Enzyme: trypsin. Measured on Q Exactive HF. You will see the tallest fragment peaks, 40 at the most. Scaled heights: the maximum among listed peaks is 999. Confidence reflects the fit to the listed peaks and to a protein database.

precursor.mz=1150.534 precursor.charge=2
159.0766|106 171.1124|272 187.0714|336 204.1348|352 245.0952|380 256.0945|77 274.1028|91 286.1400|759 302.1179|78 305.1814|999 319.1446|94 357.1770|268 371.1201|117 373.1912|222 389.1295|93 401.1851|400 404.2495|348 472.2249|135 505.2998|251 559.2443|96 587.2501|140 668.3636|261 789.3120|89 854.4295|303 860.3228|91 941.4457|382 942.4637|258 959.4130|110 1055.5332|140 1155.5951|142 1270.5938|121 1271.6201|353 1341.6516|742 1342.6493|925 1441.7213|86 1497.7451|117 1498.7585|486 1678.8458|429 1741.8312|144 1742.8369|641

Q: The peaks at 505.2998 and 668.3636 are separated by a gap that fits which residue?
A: The match is tyrosine (Y): gap 163.0638, residue mass 163.0633.

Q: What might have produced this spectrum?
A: AVDASDPM(+15.99)GVADTLSGEYTVTGK
Probability: 0.99

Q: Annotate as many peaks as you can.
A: int. AS 159.0766; b2 171.1124; int. DA 187.0714; y2 204.1348; int. PM(+15.99) 245.0952; int. DAS-H2O 256.0945; int. DAS 274.1028; b3 286.1400; int. PM(+15.99)G 302.1179; y3 305.1814; b4 357.1770; int. DASD 389.1295; int. PM(+15.99)GV 401.1851; y4 404.2495; int. PM(+15.99)GVA 472.2249; y5 505.2998; b6 559.2443; int. PM(+15.99)GVAD 587.2501; y6 668.3636; y8 854.4295; y9 941.4457; b10 959.4130; y11 1155.5951; y13 1341.6516; y13 isotope 1342.6493; y15 1497.7451; y17 1741.8312

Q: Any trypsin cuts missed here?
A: None present.